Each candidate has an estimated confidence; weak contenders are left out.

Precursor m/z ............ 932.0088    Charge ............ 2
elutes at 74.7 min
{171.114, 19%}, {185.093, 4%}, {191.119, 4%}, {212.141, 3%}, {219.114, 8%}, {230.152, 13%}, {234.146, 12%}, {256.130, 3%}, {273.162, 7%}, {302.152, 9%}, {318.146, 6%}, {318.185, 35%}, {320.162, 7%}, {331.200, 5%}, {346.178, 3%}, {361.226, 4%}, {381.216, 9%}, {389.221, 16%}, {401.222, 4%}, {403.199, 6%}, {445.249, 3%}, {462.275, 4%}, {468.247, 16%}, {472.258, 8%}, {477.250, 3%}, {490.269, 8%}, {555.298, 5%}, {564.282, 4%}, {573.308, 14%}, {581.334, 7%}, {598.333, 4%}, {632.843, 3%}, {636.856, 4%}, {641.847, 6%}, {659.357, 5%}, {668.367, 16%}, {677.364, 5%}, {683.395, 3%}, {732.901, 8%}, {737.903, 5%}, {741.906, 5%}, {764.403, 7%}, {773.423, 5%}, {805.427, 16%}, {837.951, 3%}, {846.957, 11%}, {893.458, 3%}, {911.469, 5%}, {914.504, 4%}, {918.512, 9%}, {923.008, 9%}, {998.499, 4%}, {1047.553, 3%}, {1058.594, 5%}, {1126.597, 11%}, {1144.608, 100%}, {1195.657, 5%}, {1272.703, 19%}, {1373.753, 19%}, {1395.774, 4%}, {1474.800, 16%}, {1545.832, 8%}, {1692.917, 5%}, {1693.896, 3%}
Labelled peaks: 234.146 (y2 +SK); 381.216 (y3 +F); 468.247 (y4 +S); 581.334 (y5 +L); 668.367 (y6 +S); 805.427 (y7 +H); 918.512 (y8 +I); 1047.553 (y9 +E); 1144.608 (y10 +P); 1272.703 (y11 +K); 636.856 (y11^2+); 1373.753 (y12 +T); 1474.800 (y13 +T); 737.903 (y13^2+); 1545.832 (y14 +A); 773.423 (y14^2+); 1692.917 (y15 +F); 846.957 (y15^2+); 171.114 (b2 +AV); 318.185 (b3 +F); 389.221 (b4 +A); 490.269 (b5 +T); 1058.594 (b10); 1195.657 (b11 +H); 598.333 (b11^2+); 641.847 (b12^2+ +S); 1395.774 (b13 +L); 741.906 (b14^2+ +S); 1126.597 (y10-18); 837.951 (y15-18^2+); 472.258 (b5-18); 573.308 (b6-18); 632.843 (b12-18^2+); 732.901 (b14-18^2+); 361.226 (a4); 462.275 (a5); 923.008 (prec-18^2+); 191.119 (int. FA-28); 212.141 (int. TK-18); 219.114 (int. FA); 230.152 (int. TK); 302.152 (int. FAT-18); 320.162 (int. FAT); 331.200 (int. TTK); 477.250 (int. PEIH); 564.282 (int. PEIHS); 677.364 (int. PEIHSL)
ID: AVFATTKPEIHSLSFSK
Confidence: very high
Precursor mass error: +5.0 ppm | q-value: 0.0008 | Measured neutral mass: 1862.003 Da | Peptide ends: one end was not made by the enzyme

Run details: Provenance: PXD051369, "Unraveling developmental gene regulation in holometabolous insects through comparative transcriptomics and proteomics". The sample was sourced from Bombyx mori. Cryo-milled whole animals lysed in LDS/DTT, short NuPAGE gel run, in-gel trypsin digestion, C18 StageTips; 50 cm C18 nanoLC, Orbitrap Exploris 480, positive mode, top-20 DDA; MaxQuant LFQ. Sample details: material: whole animal; time: egg, freshly laid (white); stage: egg. Digestion was done with trypsin. Instrument: Orbitrap Exploris 480; fragmentation: HCD.